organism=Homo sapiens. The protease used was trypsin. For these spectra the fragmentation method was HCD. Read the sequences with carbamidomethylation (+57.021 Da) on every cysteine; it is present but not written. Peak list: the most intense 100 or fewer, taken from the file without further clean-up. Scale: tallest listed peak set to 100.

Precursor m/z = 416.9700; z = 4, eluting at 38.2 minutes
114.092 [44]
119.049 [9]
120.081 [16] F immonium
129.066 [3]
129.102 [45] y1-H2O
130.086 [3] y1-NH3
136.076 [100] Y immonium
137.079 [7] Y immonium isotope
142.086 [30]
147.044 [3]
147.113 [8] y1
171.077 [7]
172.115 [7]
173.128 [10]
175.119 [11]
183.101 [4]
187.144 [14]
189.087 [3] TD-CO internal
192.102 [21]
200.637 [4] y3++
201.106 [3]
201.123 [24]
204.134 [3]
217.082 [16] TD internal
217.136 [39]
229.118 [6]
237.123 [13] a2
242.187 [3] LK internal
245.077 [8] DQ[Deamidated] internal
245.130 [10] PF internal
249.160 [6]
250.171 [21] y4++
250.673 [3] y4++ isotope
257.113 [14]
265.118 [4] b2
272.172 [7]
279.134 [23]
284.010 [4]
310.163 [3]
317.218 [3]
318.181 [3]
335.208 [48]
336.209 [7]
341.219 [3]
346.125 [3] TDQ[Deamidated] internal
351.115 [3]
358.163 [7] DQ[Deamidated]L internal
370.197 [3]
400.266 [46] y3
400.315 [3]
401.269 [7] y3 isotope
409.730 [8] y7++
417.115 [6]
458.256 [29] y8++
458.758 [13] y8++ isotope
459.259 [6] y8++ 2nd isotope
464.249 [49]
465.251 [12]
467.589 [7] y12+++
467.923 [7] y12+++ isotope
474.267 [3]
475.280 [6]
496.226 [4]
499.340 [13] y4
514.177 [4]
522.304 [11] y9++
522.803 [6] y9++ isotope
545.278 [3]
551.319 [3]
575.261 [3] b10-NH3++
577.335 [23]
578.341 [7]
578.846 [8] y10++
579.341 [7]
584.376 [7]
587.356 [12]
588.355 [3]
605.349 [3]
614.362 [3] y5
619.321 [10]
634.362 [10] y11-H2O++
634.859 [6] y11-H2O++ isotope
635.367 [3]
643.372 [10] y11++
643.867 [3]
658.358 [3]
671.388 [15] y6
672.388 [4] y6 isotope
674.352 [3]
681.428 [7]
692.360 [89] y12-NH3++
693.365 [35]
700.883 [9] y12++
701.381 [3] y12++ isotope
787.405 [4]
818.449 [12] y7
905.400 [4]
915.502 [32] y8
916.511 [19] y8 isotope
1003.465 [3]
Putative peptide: YTDQ[Deamidated]LKPFGDVPRK (0.99)
Modified residues: deamidation on Q4
Chemical formula: C76H117N19O23
Calculated monoisotopic mass: 1663.8570 Da
Mass error: -3.6 ppm
Share of listed intensity explained: 52%
Cleavages seen: 11 of 13
Protein: Glypican-6 (GPC6, Q9Y625)
Residues: 193-206
Species: Homo sapiens
Neutral mass: 1663.851 Da